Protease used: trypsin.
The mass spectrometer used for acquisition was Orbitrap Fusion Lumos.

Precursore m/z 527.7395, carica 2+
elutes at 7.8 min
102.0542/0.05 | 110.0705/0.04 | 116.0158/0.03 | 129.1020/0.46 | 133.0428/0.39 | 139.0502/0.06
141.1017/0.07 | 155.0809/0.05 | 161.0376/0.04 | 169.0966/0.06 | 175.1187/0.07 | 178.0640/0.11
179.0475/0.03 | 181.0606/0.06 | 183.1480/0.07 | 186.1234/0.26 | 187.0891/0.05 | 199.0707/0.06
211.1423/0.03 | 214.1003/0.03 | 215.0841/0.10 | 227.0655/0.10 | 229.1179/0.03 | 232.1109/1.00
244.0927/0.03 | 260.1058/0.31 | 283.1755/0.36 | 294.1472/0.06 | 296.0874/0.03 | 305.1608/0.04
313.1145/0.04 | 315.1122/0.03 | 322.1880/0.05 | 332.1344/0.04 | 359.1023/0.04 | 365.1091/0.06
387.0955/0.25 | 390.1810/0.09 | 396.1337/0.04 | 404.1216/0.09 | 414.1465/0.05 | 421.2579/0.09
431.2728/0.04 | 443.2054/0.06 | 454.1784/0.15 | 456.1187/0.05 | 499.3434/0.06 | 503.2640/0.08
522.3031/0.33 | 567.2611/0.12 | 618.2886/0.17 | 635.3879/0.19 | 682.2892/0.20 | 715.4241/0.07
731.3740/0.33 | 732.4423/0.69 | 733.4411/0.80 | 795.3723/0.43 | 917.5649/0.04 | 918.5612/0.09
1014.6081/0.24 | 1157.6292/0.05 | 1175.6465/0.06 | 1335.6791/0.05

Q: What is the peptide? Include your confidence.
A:
1) C[Carbamidomethyl]VIDIC[Carbamidomethyl]M[Oxidation]K	99%

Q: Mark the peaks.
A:
  294.1472 y2
  454.1784 y3
  567.2611 y4
  682.2892 y5
  795.3723 y6
  260.1058 b2
  129.1020 y1-H2O
  390.1810 y3-CH4SO
  503.2640 y4-CH4SO
  618.2886 y5-CH4SO
  731.3740 y6-CH4SO
  133.0428 a1
  232.1109 a2

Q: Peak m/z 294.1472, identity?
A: m/z 294.1472 represents y2, namely the last 2 residues (MK), charge 1+.

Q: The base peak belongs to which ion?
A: The ion observed at m/z 232.1109 is a2. It represents the first 2 residues (CV), charge 1+, minus CO.

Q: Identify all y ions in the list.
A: y2, y3, y4, y5 and y6.